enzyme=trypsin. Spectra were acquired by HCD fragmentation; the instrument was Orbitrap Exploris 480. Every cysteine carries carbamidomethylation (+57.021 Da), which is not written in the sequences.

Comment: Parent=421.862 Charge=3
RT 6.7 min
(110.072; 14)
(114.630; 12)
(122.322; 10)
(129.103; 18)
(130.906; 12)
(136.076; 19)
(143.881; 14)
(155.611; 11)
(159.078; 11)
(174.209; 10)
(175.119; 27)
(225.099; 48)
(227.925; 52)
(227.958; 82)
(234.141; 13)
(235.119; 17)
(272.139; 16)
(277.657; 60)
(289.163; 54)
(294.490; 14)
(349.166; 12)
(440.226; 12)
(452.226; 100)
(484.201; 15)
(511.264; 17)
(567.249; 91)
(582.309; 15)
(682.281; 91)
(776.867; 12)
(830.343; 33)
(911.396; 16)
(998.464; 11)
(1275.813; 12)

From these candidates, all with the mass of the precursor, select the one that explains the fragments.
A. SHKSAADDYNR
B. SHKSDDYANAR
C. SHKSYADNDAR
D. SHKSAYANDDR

A, peptide SHKSAADDYNR. b and y ions matched to peaks: 10 for A, 4 for B, 4 for C and 5 for D.

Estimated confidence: confident, 99%
Ion assignments: 110.072 -> Imm-H, 136.076 -> Imm-Y, 159.078 -> int. SA, 175.119 -> y(1), 225.099 -> b(2), 272.139 -> y(2)-NH3, 289.163 -> y(2), 349.166 -> b(7)^2, 440.226 -> b(4), 452.226 -> y(3), 511.264 -> b(5), 567.249 -> y(4), 682.281 -> y(5), 911.396 -> y(8)